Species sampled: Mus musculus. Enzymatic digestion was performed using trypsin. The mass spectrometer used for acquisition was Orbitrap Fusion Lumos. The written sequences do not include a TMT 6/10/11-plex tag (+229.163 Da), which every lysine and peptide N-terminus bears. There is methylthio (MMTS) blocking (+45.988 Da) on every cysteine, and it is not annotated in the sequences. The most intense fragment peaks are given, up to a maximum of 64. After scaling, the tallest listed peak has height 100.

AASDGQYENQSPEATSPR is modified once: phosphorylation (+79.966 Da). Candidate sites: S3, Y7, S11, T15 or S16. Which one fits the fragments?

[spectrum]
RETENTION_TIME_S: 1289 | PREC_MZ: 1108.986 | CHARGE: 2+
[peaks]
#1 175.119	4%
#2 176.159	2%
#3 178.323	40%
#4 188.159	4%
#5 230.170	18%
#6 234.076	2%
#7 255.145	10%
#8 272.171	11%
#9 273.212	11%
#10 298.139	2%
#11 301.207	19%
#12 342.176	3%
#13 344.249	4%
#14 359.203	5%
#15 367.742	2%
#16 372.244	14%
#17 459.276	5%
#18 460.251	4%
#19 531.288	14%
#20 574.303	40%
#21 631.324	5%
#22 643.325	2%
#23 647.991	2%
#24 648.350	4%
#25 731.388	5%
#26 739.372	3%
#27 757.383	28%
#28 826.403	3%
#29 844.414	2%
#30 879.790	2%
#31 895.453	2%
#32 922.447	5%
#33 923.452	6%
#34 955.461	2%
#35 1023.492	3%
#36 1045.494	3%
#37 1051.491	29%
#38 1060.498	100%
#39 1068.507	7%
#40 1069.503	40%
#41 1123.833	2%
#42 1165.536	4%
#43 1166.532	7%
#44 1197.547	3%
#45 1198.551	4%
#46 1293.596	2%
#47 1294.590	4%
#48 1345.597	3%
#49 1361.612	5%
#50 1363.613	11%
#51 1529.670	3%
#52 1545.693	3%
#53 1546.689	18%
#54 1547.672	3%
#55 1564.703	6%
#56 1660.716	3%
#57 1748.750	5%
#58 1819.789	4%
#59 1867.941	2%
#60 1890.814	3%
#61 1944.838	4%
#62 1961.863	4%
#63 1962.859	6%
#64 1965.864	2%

The site is S11, that is, AASDGQYENQS(+79.97)PEATSPR. For b(7)+ at 922.447, b(8)+ at 1051.491 and b(9)+ at 1165.536, S11 gives a match and placement on Y7 gives none. Checked against y(4)+ at 460.251, y(5)+ at 531.288 and y(7)+ at 757.383: S11 fits, no fit for T15. For y(3)+ at 359.203, y(5)+ at 531.288 and y(7)+ at 757.383, S11 gives a match and placement on S16 gives none.

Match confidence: 99%
Ion assignments:
- 175.119: y(1)+
- 272.171: y(2)+
- 359.203: y(3)+
- 460.251: y(4)+
- 531.288: y(5)+
- 757.383: y(7)+
- 301.207: b(1)+
- 372.244: b(2)+
- 459.276: b(3)+
- 574.303: b(4)+
- 631.324: b(5)+
- 922.447: b(7)+
- 1051.491: b(8)+
- 1165.536: b(9)+
- 1293.596: b(10)+
- 255.145: y(2)-NH3+
- 342.176: y(3)-NH3+
- 739.372: y(7)-H2O+
- 826.403: y(8)-H3PO4+
- 1068.507: y(10)-H3PO4+
- 1197.547: y(11)-H3PO4+
- 1545.693: y(14)-H3PO4+
- 1660.716: y(15)-H3PO4+
- 273.212: a(1)+
- 344.249: a(2)+
- 1023.492: a(8)+
- 298.139: PEA internal
- 230.170: whole tag
- 923.452: b(7)+ 13C
- 1198.551: y(11)-H3PO4+ 13C